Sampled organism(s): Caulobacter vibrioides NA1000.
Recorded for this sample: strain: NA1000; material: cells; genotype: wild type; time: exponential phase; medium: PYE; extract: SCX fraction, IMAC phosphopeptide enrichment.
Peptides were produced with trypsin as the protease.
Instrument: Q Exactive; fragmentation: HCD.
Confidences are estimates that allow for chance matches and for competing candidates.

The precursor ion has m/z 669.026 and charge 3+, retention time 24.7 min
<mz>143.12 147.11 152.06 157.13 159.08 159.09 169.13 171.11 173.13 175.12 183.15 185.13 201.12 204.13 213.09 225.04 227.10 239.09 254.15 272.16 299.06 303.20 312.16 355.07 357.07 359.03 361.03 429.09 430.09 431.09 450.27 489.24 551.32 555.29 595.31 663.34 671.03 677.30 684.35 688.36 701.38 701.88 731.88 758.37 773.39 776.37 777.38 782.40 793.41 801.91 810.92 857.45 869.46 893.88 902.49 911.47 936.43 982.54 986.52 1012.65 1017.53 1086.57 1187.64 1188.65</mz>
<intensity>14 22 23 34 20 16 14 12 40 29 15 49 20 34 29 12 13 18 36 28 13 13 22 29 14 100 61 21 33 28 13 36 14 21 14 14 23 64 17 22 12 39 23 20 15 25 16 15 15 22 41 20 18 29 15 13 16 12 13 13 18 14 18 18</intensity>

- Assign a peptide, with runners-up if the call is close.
    LASLGTSSTGLDTHLTFVGK | 0.99

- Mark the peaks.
  147.11 y1, 157.13 a2, 185.13 b2, 204.13 y2, 254.15 b3-H2O, 272.16 b3, 303.20 y3, 450.27 y4, 551.32 y5, 663.34 parent-NH3^3, 688.36 y13^2, 731.88 y14^2, 773.39 y15-H2O^2, 782.40 y15^2, 801.91 y16-H2O^2, 810.92 y16^2, 1017.53 y9, 1187.64 y11, 1188.65 y11 M+1

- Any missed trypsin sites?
  None.

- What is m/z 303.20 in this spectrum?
  The ion observed at m/z 303.20 is y3. It represents the last 3 residues (VGK), charge 1+.